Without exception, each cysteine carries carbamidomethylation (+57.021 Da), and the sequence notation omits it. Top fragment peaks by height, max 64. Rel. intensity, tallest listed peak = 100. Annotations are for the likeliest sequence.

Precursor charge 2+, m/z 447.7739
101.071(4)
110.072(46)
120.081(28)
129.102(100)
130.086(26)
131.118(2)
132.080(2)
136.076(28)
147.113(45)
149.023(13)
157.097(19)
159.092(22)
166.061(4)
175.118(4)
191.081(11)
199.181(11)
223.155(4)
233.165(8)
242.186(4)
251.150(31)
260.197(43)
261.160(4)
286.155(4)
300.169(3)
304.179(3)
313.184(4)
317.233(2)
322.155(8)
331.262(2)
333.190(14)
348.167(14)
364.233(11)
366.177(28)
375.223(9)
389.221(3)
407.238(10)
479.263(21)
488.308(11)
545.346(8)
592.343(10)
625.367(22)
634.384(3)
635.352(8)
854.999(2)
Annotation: 147.113 y_1; 260.197 y_2; 375.223 y_3; 488.308 y_4; 625.367 y_5; 313.184 y_5^2+; 157.097 b_1; 407.238 b_3; 635.352 b_5; 130.086 y_1-NH3; 304.179 y_5-H2O^2+; 129.102 a_1; 242.186 a_2; 223.155 internal IH-CO; 251.150 internal IH; 364.233 internal IHL; 366.177 internal HLD; 479.263 internal IHLD; 110.072 H immonium
Candidate: [Carbamyl]-IIHLDLK
Estimated confidence: 85%
Competing matches: -
PTMs: carbamylation on the N-terminus; Molecular formula: C41H71N11O11; Calculated mass: 893.5335 Da; Error: -0.2 ppm; Matched intensity: 67%; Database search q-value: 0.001

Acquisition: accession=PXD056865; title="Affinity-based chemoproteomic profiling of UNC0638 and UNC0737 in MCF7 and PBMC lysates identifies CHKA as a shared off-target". This one is from Homo sapiens. Affinity-based chemoproteomics was used to find protein targets of the G9a/GLP inhibitor UNC0638 and its inactive control UNC0737. A biotinylated UNC0638 analogue on streptavidin beads enriched binders from MCF7 or PBMC lysates pre-incubated with DMSO, UNC0638 or UNC0737 as competitors. For digestion, trypsin was used. Analysis was carried out on Q Exactive. Peaks come from MaxQuant's processed lists, in which most multiply charged fragments are given as 1+.